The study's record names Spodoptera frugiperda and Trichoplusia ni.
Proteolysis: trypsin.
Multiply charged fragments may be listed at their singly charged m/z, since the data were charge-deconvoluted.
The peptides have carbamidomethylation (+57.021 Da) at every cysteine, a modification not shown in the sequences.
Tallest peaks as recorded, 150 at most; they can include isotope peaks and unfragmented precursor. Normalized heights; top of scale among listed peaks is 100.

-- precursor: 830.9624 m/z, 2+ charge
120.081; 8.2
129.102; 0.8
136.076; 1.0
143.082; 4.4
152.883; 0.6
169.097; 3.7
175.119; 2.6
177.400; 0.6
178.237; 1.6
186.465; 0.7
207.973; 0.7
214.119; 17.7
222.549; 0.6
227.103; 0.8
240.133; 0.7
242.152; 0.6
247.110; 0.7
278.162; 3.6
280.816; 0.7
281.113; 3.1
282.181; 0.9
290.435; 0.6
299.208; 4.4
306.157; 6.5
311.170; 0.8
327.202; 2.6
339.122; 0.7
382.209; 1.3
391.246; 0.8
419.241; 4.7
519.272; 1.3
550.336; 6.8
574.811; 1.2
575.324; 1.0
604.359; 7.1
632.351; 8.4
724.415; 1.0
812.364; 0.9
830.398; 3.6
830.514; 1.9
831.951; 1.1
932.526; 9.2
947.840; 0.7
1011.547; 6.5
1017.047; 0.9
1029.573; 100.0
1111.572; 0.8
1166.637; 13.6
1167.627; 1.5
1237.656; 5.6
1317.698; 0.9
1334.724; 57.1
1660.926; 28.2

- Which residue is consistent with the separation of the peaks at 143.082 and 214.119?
  The match is alanine (A): gap 71.037, residue mass 71.037.

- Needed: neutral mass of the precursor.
  Computed: 1659.910 Da. Method: (m/z − 1.00728) × 2.

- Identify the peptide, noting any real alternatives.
  AAALPAHPPLGDLVYR (firm, 99%)

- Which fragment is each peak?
  136.076  Y immonium
143.082  b2
169.097  int(PA)
175.119  y1
214.119  b3
282.181  int(ALP)
299.208  a4
306.157  int(PAH)
327.202  b4
419.241  y3-H2O
550.336  y4
574.811  y10-H2O^2
604.359  a7
632.351  b7
724.415  y13^2
932.526  y8
1029.573  y9
1166.637  y10
1237.656  y11
1317.698  y12-NH3
1334.724  y12
1660.926  precursor

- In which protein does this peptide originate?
  EIF-2-alpha kinase activator GCN1 (LOC113504678, A0A7E5WRW0, Trichoplusia ni), residues 901 to 916.

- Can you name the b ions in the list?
  b2, b3, b4 and b7.